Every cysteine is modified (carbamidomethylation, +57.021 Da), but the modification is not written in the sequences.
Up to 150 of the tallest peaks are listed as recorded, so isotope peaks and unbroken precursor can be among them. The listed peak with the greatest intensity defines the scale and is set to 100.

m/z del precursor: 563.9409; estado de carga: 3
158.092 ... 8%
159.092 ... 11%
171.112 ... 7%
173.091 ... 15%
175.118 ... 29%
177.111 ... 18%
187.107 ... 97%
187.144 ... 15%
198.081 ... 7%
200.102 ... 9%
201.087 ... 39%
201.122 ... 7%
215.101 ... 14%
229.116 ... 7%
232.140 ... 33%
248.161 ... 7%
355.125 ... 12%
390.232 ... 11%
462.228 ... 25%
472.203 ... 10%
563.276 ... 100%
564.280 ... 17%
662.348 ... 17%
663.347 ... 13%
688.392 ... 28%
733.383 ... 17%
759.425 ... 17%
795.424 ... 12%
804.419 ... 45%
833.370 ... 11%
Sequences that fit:
* DVEQDWLAAVTTEGR, probability 99%
PTMs: none
Elemental formula: C72H112N20O27
Monoisotopic mass: 1688.8006 Da
Mass error: +0.2 ppm
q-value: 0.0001
Protein match: DNA topoisomerase 4 subunit A (parC, Q9HUK1)
Residues: 645-659
Measured neutral mass: 1688.801 Da
Stretches of unproven order: D1-V2, E3-Q4, D5-L7, V10-T11, T12-E13
Marked peaks:
  175.12 y1
  232.14 y2
  462.23 y4
  662.35 y6
  733.38 y7
  804.42 y8
  215.10 b2
  472.20 b4
  158.09 y1-NH3
  187.11 a2
  171.11 int(AV)
  201.12 int(VT)
  229.12 int(VE)
  159.09 imm W
  663.35 y6+i

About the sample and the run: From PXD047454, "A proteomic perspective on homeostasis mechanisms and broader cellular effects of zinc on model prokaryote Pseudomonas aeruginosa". The sample derives from Pseudomonas aeruginosa PAO1. Sample conditions: material: cells; medium: M9 minimal medium; time: 16 h (mid-log phase). enzyme=trypsin. Source instrument: Q Exactive.